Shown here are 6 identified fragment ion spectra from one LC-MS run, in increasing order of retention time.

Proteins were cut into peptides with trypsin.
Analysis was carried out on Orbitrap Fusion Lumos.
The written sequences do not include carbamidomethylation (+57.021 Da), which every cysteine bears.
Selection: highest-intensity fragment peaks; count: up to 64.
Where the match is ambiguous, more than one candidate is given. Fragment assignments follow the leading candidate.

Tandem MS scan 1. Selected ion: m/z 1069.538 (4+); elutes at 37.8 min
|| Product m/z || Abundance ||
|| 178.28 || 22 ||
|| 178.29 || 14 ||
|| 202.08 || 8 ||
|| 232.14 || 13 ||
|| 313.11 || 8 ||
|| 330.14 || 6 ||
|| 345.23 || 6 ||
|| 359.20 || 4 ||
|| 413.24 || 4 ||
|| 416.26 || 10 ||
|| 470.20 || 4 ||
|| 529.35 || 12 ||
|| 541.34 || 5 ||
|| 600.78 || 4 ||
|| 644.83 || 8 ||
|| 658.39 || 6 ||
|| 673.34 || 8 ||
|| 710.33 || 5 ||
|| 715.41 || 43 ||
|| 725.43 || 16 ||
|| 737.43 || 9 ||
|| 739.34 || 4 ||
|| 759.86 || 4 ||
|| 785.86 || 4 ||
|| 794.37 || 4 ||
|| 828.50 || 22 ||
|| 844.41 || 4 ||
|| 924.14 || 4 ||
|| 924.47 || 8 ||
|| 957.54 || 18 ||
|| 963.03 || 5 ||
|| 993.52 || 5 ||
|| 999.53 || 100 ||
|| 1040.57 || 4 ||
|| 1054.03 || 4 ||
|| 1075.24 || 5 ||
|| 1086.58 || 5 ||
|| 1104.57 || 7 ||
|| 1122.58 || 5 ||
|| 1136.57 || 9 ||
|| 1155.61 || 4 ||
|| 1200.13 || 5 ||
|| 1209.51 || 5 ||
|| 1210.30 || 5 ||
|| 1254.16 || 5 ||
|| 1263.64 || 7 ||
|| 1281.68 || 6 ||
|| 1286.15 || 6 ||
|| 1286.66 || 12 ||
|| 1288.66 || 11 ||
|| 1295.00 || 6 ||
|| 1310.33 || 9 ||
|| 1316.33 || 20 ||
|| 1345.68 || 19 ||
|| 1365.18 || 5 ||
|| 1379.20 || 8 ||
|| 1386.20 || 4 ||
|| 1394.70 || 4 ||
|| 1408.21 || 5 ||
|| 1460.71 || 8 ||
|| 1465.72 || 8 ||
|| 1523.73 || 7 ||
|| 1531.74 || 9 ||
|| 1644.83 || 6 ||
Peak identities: b2 at 202.08, y2 at 232.14, b3-17 at 313.11, b3 at 330.14, y3 at 345.23, int GEIL at 413.24, y4 at 416.26, b5-18 at 470.20, y5 at 529.35, y12(2+) at 644.83, y6 at 658.39, y13(2+) at 673.34, b12(2+) at 710.33, y7 at 715.41, b13(2+) at 759.86, b14-18(2+) at 794.37, y8 at 828.50, y9 at 957.54, y10-64 at 1040.57, y10 at 1104.57, y33(3+) at 1155.61, y23(2+) at 1200.13, b10 at 1209.51, y25-64(2+) at 1254.16, y13-64 at 1281.68, y25(2+) at 1286.15, y25(2+) 13C at 1286.66, y12 at 1288.66, y13 at 1345.68, y27(2+) at 1379.20, b26(2+) at 1408.21, y14 at 1460.71, b27(2+) at 1465.72, y15 at 1531.74, y16 at 1644.83
Possible identities:
  SNQGTCYNQRPIVSVGDEVVKGEILADGPSM(+15.99)ELGELALGR, strong
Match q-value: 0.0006; Residues the ladder does not order: S1-N2, G4-Y7, N8-R10, P11-I12, S14-V15, G16-D17, E18-I24, P29-S30, G39-R40

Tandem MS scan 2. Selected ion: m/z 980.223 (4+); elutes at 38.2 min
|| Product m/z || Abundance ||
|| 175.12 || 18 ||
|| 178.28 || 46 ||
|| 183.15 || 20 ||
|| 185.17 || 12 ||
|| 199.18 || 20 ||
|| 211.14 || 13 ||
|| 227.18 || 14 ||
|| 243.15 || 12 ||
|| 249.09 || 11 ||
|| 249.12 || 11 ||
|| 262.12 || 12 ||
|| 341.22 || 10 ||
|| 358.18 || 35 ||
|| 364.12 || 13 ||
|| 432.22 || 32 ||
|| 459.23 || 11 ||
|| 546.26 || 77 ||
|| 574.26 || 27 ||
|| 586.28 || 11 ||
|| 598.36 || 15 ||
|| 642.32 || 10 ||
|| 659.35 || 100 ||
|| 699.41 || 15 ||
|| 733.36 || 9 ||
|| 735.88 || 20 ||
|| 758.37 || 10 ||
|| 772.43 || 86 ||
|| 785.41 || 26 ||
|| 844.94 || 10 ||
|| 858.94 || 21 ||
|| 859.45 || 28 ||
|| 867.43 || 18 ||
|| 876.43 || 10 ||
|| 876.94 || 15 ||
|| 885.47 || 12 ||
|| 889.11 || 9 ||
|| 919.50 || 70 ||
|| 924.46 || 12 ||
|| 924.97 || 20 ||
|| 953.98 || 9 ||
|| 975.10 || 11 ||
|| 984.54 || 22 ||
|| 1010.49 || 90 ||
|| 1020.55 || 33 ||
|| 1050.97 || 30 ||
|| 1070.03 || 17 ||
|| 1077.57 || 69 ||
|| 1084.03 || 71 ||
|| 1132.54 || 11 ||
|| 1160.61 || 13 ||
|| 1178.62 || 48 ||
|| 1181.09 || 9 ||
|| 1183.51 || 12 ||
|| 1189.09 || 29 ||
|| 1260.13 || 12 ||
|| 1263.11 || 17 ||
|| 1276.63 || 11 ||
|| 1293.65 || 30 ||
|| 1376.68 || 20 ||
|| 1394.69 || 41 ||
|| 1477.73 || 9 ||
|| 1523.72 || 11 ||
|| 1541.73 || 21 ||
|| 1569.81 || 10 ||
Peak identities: y1 at 175.12, int PI-28 at 183.15, a2 at 199.18, int PI at 211.14, b2 at 227.18, int NK at 243.15, int M(+15.99)T at 249.09, int TF at 249.12, b3 at 341.22, int PIM(+15.99) at 358.18, int M(+15.99)TD at 364.12, y4 at 432.22, int PIM(+15.99)T at 459.23, y5 at 546.26, int PIM(+15.99)TD at 574.26, b5 at 598.36, y6-17 at 642.32, y6 at 659.35, b6 at 699.41, b13(2+) at 735.88, y7 at 772.43, b14(2+) at 785.41, b15(2+) at 858.94, b15(2+) 13C at 859.45, y16-18(2+) at 867.43, y16(2+) at 876.43, y16(2+) 13C at 876.94, b8 at 885.47, y8 at 919.50, b16(2+) at 924.46, b16(2+) 13C at 924.97, b9 at 984.54, b18(2+) at 1010.49, y9 at 1020.55, y10 at 1077.57, b19(2+) at 1084.03, b20(2+) at 1132.54, y11-18 at 1160.61, y11 at 1178.62, b21(2+) at 1189.09, y12 at 1293.65, y13-18 at 1376.68, y13 at 1394.69, y14-64 at 1477.73, y14-18 at 1523.72, y14 at 1541.73, b14 at 1569.81
Possible identities:
  LINKETGEVKDQDVFMGDFPIM(+15.99)TDTGTFIINGAER, strong
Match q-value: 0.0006; Residues the ladder does not order: K4-E5, G7-E8, K10-D13, G17-D18, G32-E34

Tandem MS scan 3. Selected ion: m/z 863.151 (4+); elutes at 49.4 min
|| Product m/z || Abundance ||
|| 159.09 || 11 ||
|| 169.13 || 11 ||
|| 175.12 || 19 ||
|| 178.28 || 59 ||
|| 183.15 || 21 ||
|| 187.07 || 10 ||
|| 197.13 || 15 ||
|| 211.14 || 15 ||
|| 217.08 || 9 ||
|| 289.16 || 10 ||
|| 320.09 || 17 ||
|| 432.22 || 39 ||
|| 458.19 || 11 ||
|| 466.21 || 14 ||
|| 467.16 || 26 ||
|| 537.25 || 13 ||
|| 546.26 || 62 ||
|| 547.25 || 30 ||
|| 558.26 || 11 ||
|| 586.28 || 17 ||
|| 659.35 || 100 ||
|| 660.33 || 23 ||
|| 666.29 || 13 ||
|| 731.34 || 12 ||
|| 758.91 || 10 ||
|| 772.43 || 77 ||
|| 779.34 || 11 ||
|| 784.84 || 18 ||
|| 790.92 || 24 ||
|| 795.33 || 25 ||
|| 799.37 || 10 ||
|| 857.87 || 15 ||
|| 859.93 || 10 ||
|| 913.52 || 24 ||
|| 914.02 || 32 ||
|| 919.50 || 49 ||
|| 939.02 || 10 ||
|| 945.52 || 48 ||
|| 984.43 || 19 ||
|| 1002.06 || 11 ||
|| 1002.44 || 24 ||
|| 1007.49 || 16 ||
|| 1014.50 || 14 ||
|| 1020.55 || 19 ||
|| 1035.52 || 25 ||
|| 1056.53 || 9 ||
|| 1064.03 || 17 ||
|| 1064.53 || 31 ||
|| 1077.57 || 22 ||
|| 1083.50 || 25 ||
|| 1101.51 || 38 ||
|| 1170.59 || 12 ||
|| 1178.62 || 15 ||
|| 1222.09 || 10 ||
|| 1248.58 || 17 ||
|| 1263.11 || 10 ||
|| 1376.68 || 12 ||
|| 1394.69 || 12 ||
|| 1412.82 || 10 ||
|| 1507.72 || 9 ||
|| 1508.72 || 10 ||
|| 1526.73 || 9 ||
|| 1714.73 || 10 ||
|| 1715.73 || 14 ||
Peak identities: y1 at 175.12, int PI-28 at 183.15, int GE at 187.07, int PI at 211.14, int TD at 217.08, int M(+15.99)GD at 320.09, y4 at 432.22, int DQDV at 458.19, int FM(+15.99)GD at 467.16, y5 at 546.26, int PIMTD at 558.26, y6 at 659.35, y7 at 772.43, b15(2+) at 857.87, y16-17(2+) at 859.93, y8 at 919.50, b9-18 at 984.43, b9 at 1002.44, y9 at 1020.55, y10 at 1077.57, b10-18 at 1083.50, b10 at 1101.51, y11 at 1178.62, b11 at 1248.58, y13-18 at 1376.68, y13 at 1394.69, y14-18 at 1507.72, y14-18 13C at 1508.72, b15 at 1714.73, b15 13C at 1715.73
Possible identities:
  ETGEVKDQDVFM(+15.99)GDFPIMTDTGTFIINGAER, strong
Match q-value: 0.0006; Residues the ladder does not order: E1-D9, M12-F15, P16-M18, T19-D20, G28-E30

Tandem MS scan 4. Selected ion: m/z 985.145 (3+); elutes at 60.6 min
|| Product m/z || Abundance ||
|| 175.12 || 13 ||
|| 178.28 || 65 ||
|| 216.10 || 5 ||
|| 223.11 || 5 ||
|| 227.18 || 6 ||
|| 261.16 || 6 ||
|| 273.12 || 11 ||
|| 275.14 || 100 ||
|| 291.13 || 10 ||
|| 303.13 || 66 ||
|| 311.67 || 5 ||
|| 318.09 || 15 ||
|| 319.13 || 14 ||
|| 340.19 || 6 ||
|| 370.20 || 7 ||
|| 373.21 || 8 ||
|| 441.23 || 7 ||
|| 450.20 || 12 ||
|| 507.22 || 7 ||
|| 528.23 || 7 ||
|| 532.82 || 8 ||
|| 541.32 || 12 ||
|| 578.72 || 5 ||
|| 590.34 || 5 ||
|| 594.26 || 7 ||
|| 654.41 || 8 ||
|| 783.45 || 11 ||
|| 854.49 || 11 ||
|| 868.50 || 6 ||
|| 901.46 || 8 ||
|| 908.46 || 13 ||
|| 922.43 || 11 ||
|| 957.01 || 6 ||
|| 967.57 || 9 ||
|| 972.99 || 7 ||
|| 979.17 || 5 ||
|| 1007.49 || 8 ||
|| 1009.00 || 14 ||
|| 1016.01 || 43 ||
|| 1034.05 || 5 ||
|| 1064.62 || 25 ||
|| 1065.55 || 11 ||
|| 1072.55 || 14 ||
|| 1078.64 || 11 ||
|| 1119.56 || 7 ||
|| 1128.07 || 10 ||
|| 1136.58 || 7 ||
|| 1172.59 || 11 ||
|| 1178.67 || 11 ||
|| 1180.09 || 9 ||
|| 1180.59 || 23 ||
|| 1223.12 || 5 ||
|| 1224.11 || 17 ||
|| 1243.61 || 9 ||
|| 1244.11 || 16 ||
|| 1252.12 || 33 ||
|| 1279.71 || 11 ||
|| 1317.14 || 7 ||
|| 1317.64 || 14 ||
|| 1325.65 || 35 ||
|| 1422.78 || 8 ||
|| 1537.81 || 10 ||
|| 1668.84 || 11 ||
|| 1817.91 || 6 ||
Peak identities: y1 at 175.12, y9(2+) at 532.82, y4 at 541.32, y5 at 654.41, y6 at 783.45, y7 at 854.49, y8 at 967.57, y9 at 1064.62, y10 at 1178.67
Possible identities:
  EFFESSQLSQFMDQANPLAELTHKR, strong
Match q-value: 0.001; Residues the ladder does not order: E1-A15, T22-K24

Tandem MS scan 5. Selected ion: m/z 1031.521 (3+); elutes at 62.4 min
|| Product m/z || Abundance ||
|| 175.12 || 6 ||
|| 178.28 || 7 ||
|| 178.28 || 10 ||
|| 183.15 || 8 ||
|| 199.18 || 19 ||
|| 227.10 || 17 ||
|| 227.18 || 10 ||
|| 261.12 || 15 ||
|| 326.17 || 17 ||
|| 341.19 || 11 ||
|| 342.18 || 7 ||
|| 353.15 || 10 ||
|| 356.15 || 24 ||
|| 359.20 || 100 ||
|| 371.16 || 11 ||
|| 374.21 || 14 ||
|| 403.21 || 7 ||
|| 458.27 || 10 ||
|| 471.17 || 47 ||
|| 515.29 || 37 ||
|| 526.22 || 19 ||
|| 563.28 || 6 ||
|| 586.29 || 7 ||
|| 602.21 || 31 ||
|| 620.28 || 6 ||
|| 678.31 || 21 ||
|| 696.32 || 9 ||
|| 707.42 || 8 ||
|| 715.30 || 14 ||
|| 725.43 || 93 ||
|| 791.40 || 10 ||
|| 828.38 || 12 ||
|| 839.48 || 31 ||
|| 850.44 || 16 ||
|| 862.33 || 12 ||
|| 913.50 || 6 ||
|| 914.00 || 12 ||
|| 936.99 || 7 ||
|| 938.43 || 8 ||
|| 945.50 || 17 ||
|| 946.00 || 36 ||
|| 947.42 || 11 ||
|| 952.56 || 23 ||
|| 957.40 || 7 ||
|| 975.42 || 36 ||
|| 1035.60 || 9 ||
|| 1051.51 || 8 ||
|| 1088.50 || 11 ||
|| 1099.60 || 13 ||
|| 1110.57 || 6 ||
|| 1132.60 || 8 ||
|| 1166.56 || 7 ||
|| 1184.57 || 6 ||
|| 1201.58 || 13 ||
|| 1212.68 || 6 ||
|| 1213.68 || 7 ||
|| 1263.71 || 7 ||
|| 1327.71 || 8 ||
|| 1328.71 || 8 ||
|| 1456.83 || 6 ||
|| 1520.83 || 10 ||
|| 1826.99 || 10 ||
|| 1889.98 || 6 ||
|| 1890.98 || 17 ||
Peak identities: y1 at 175.12, a2 at 199.18, int PE at 227.10, b2 at 227.18, int LPD at 326.17, y3-18 at 341.19, y3-17 at 342.18, int PEE at 356.15, y3 at 359.20, int PDGT at 371.16, int IM(+15.99)L at 374.21, y4 at 458.27, int PEED at 471.17, y5 at 515.29, int PIDIM(+15.99) at 586.29, int PEEDM at 602.21, y7-18 at 707.42, y7 at 725.43, b7 at 828.38, y8 at 839.48, y18-18(2+) at 945.50, y18-18(2+) 13C at 946.00, y9 at 952.56, y10-64 at 1035.60, y10 at 1099.60, y11 at 1212.68, y11 13C at 1213.68, y12-64 at 1263.71, y12 at 1327.71, y12 13C at 1328.71, y14-17 at 1520.83, y18-18 at 1889.98, y18-17 at 1890.98
Possible identities:
  ILPEEDMPFLPDGTPIDIM(+15.99)LNPLGVPSR, strong
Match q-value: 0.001; Residues the ladder does not order: P3-M7, P8-I16, P22-L23, P26-S27

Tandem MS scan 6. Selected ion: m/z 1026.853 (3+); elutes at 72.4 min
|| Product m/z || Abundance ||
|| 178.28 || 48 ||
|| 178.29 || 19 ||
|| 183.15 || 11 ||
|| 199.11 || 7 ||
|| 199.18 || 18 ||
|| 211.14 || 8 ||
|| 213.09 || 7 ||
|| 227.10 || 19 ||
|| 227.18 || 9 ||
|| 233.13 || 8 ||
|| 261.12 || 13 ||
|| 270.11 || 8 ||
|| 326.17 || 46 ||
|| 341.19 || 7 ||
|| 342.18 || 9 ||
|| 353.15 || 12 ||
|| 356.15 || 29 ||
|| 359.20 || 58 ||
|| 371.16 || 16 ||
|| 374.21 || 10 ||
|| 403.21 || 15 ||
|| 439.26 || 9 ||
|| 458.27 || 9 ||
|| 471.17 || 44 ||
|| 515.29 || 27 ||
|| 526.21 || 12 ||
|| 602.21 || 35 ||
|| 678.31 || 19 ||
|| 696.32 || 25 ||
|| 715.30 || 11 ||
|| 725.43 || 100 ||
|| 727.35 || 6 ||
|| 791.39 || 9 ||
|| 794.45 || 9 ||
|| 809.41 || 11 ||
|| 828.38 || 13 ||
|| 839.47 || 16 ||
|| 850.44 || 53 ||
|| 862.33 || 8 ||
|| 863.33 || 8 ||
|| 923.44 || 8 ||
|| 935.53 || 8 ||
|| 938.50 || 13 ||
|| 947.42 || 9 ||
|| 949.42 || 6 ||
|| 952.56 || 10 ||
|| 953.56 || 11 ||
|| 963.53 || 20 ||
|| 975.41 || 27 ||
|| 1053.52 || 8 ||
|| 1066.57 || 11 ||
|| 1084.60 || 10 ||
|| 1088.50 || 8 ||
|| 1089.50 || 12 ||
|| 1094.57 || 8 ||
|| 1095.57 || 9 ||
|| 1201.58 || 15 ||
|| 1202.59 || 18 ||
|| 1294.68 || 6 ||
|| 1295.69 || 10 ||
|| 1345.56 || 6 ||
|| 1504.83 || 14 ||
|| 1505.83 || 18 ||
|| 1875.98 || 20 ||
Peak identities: int PDG at 270.11, int VPE at 326.17, y3-18 at 341.19, y3-17 at 342.18, int PEE at 356.15, y3 at 359.20, int PDGT at 371.16, int PYL at 374.21, b4 at 439.26, y4 at 458.27, int PEED at 471.17, y5 at 515.29, int PEEDM at 602.21, y7 at 725.43, y8 at 839.47, y9-17 at 935.53, y9 at 952.56, y9 13C at 953.56, y10-17 at 1066.57, y12-17 at 1294.68, y14-17 at 1504.83, y14-17 13C at 1505.83
Possible identities:
  LVPEEDMPYLPDGTPIDIMLNPLGVPSR, strong
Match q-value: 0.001; Residues the ladder does not order: L1-E4, E5-M19, P22-L23, P26-R28